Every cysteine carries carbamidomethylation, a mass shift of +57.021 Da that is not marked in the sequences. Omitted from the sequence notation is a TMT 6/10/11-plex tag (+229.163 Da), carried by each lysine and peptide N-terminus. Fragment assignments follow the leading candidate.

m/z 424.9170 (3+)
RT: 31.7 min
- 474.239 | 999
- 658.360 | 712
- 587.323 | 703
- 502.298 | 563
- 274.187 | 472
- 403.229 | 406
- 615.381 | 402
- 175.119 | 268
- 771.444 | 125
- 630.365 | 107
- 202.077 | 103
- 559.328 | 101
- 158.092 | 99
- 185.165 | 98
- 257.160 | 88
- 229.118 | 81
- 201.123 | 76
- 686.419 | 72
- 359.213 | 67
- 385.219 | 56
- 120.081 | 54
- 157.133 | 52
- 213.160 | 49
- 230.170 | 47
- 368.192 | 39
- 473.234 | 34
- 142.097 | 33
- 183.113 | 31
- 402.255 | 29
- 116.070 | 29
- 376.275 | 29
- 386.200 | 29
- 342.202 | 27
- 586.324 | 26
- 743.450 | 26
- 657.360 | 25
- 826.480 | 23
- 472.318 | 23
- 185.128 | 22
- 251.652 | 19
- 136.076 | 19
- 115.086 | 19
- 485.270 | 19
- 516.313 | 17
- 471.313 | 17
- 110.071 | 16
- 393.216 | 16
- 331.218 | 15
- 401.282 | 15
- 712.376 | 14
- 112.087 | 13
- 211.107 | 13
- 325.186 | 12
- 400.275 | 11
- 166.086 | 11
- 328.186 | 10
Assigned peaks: 175.119 y1; 274.187 y2; 403.229 y3; 502.298 y4; 251.652 y4 2+; 615.381 y5; 686.419 y6; 359.213 b1; 474.239 b2; 587.323 b3; 658.360 b4; 771.444 b5; 158.092 y1-NH3; 257.160 y2-NH3; 385.219 y3-H2O; 386.200 y3-NH3; 485.270 y4-NH3; 331.218 a1; 559.328 a3; 630.365 a4; 743.450 a5; 157.133 int LA-CO; 185.128 int LA; 185.165 int LV-CO; 201.123 int DL-CO; 213.160 int LV; 229.118 int DL; 328.186 int VEV; 342.202 int LVE; 112.087 Imm-R-NH3; 230.170 intact tag
Call: EDLALVEVR
Estimated probability: 0.99
Mods: only the fixed ones
Share of listed intensity explained: 90%
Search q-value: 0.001

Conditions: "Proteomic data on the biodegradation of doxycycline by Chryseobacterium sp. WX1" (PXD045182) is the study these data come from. The sample analysed here came from Chryseobacterium sp. P567. The sample: strain: WX1; material: cells; time: 24 h; medium: doxycycline degradation medium. Protein digestion was performed with trypsin. Mass spectrometer Orbitrap Exploris 480, fragmentation HCD.